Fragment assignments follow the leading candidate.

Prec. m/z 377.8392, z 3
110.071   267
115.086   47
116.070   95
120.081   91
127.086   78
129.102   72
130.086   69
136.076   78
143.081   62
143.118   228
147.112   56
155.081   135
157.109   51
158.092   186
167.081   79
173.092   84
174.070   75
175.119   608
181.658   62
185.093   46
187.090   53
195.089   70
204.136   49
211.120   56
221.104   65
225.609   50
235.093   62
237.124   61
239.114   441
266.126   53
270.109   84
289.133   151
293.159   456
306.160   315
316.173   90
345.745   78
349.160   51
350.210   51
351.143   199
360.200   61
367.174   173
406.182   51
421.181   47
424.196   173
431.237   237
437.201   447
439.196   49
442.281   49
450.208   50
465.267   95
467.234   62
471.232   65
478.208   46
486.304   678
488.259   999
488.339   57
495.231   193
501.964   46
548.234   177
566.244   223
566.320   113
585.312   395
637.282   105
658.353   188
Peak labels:
y1	175.12
y2	306.16
y3	437.20
y4	566.24
y5	637.28
b2	239.11
b3	367.17
b4	424.20
b5	495.23
y1-H2O	157.11
y1-NH3	158.09
y2-NH3	289.13
y4-H2O	548.23
b2-H2O	221.10
b3-H2O	349.16
b4-H2O	406.18
b5-NH3	478.21
a2	211.12
a5	467.23
H immonium	110.07
Best match: THQGAAEMMR
Match probability: 99%
PTMs: none; Formula: C44H74N16O15S2; Monoisotopic mass: 1130.4961 Da; Precursor mass error: -0.3 ppm; Bonds covered: 8 of 9; Protein match: Probable acyl-CoA dehydrogenase FadE23 (fadE23, P95186); Observed mass: 1130.496 Da; Order taken from the database: T1-H2

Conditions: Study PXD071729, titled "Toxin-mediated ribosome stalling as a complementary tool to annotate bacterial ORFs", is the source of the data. The sample comes from Mycobacterium tuberculosis H37Rv. The digesting enzyme was trypsin. Spectra from Orbitrap Eclipse.